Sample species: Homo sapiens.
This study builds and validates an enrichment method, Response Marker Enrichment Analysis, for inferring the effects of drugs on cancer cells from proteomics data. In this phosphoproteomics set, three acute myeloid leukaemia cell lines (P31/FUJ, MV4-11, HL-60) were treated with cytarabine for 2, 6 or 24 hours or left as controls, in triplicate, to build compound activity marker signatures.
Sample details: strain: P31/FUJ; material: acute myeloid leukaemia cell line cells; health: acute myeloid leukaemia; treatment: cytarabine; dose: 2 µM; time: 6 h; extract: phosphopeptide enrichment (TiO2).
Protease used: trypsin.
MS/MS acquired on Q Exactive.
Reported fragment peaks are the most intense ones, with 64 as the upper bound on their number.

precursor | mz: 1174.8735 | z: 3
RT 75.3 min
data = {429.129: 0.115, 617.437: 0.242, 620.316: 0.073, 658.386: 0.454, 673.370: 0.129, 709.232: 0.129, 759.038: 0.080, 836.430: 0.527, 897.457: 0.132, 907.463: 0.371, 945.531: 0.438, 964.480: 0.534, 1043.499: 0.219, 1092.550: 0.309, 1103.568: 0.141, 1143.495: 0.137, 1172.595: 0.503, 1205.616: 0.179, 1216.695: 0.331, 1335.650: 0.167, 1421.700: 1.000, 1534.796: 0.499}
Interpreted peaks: 673.370 is y7, 836.430 is y8 +Y, 964.480 is y9 +Q, 1092.550 is y10 +Q, 1205.616 is y11 +L, 1421.700 is y13 +SE, 1534.796 is y14 +I, 907.463 is b9, 1103.568 is b11 +PV, 1172.595 is b12-H3PO4
Match: APDPEGLARPVS[+79.9663]PDS[+79.9663]PEIISELQQYADVAAAR
Confidence: highly likely, 90%
Runners-up: n/a
Molecular formula: C146H234N40O57P2
Theoretical neutral mass: 3521.6117 Da
Mass error: -3.7 ppm
Share of listed intensity explained: 62%
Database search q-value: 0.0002
Species: Homo sapiens
Stretches of unproven order: A1-R9, P10-V11, S12-I18, S20-E21, A26-R32